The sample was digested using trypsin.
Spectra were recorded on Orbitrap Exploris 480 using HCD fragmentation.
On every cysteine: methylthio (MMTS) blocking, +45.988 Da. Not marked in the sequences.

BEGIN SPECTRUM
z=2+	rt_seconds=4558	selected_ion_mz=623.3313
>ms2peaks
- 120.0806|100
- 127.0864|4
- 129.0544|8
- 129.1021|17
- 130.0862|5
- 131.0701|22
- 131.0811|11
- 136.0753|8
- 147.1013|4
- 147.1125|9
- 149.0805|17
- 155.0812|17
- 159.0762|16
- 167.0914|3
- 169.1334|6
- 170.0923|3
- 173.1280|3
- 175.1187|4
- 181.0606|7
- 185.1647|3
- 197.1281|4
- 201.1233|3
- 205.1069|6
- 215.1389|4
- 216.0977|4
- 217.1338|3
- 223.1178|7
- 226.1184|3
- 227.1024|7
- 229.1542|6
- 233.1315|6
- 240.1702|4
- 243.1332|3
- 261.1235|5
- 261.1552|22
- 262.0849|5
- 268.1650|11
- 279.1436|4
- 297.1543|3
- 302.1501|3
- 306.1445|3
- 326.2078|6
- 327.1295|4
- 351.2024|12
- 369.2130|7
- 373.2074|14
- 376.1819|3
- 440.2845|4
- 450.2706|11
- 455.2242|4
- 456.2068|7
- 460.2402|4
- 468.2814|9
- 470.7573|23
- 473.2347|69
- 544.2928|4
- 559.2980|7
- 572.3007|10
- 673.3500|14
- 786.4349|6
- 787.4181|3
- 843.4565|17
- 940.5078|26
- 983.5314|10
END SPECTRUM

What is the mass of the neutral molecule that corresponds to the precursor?
1244.648 Da, from (m/z − 1.00728) × 2.

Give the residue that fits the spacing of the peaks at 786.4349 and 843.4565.
Here the gap is 57.0216, a match for glycine (G) with its residue mass of 57.0215.

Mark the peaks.
F immonium (120.0806), PG-CO internal (127.0864), y(1)-H2O (129.1021), y(1)-NH3 (130.0862), a(2) (131.0811), y(1) (147.1125), PG internal (155.0812), b(2) (159.0762), VP-CO internal (169.1334), TV-CO internal (173.1280), VP internal (197.1281), TV internal (201.1233), LT internal (215.1389), y(2) (261.1552), PGL internal (268.1650), FPG internal (302.1501), b(3) (306.1445), PDN internal (327.1295), PGLT internal (369.2130), y(3) (376.1819), y(4)-H2O (455.2242), y(4)-NH3 (456.2068), PGLTV internal (468.2814), y(9)^2 (470.7573), y(4) (473.2347), y(10)^2 (544.2928), y(5) (572.3007), y(6) (673.3500), y(7) (786.4349), y(8) (843.4565), y(9) (940.5078)

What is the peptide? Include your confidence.
SAFPGLTVPDNK (0.90)

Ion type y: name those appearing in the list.
y1, y2, y3, y4, y5, y6, y7, y8, y9 and y10.

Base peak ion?
The ion F immonium accounts for m/z 120.0806: the immonium ion of phenylalanine.

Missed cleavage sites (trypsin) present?
None.

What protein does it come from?
RNA helicase (AXG93_731s1040, A0A176VQJ0), residues 95 to 106.